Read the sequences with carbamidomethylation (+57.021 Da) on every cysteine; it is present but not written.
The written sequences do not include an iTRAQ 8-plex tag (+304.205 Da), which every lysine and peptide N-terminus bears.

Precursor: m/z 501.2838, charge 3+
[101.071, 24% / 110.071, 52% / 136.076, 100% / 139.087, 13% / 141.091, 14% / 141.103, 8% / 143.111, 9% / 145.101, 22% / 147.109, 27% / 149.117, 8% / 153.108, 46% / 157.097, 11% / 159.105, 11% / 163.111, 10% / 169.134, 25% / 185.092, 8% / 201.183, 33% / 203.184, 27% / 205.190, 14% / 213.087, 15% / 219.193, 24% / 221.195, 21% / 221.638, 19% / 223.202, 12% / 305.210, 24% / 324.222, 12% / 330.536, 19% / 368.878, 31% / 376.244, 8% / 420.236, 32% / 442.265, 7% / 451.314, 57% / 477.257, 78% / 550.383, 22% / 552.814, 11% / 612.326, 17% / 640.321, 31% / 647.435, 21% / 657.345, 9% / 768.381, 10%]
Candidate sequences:
- N[Deamidated]GYQSPVK: 99%
Intensity explained: 48%; Precursor neutral mass: 1500.830 Da
Annotation:
[101.071, 24% "Imm-Q" / 110.071, 52% "none" / 136.076, 100% "Imm-Y" / 139.087, 13% "none" / 141.091, 14% "none" / 141.103, 8% "none" / 143.111, 9% "none" / 145.101, 22% "none" / 147.109, 27% "none" / 149.117, 8% "none" / 153.108, 46% "none" / 157.097, 11% "internal-SP-CO" / 159.105, 11% "none" / 163.111, 10% "none" / 169.134, 25% "none" / 185.092, 8% "internal-SP" / 201.183, 33% "none" / 203.184, 27% "none" / 205.190, 14% "none" / 213.087, 15% "none" / 219.193, 24% "none" / 221.195, 21% "none" / 221.638, 19% "none" / 223.202, 12% "none" / 305.210, 24% "whole tag" / 324.222, 12% "y3(2+)" / 330.536, 19% "none" / 368.878, 31% "none" / 376.244, 8% "none" / 420.236, 32% "b1" / 442.265, 7% "none" / 451.314, 57% "y1" / 477.257, 78% "b2" / 550.383, 22% "y2" / 552.814, 11% "none" / 612.326, 17% "a3" / 640.321, 31% "b3" / 647.435, 21% "y3" / 657.345, 9% "none" / 768.381, 10% "b4"]

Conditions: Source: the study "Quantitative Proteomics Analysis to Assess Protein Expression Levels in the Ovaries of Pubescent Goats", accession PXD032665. The sample is from Capra hircus. Ovarian proteins extracted, trypsin digested, iTRAQ labelled and pooled; Easy-nLC 1200 C18 nano-LC (60 min gradient) coupled to Orbitrap Exploris 480, nano-ESI positive, data-dependent acquisition with HCD. Experimental condition: strain: Anhui white goat; material: ovary; itraq mix: prepubertal and pubertal ovaries. The sample was digested using trypsin.